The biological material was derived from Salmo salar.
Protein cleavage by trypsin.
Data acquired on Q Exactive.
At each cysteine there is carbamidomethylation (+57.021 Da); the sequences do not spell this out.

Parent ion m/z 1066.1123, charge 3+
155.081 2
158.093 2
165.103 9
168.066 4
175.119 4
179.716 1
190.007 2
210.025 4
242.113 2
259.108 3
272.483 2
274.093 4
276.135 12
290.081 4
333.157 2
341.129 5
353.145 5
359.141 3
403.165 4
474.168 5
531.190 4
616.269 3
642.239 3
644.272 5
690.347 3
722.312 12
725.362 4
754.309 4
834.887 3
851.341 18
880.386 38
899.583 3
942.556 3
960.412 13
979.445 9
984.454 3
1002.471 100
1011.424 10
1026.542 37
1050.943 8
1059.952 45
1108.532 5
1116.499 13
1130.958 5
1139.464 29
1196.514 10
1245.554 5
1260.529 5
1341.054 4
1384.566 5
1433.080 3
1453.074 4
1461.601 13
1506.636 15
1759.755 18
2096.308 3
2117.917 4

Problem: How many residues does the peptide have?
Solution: It contains 26 residues.

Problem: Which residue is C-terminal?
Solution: Arginine, i.e. R.

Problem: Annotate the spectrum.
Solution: 175.119 is y(1) | 722.312 is y(5) | 851.341 is y(6) | 979.445 is y(7) | 1116.499 is y(8) | 1245.554 is y(9) | 1506.636 is y(11) | 1759.755 is y(14) | 880.386 is y(14)(2+) | 960.412 is y(15)(2+) | 2117.917 is y(17) | 1139.464 is y(18)(2+) | 1260.529 is y(20)(2+) | 276.135 is b(2) | 333.157 is b(3) | 158.093 is y(1)-NH3 | 353.145 is y(5)-NH3(2+) | 1050.943 is y(17)-NH3(2+) | 1130.958 is y(18)-NH3(2+) | 259.108 is b(2)-NH3 | 155.081 is internal GP | 242.113 is internal GPS | 290.081 is internal CE | 341.129 is internal CPT-H2O | 359.141 is internal CPT | 403.165 is internal CEI | 474.168 is internal PSCE | 644.272 is internal PGVCTE

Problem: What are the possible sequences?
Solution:
#1 FQGPSCEICPTCPGVCTEHKECVQCR, 99%

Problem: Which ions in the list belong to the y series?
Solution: y1, y5, y6, y7, y8, y9, y11, y14, y15, y17, y18 and y20.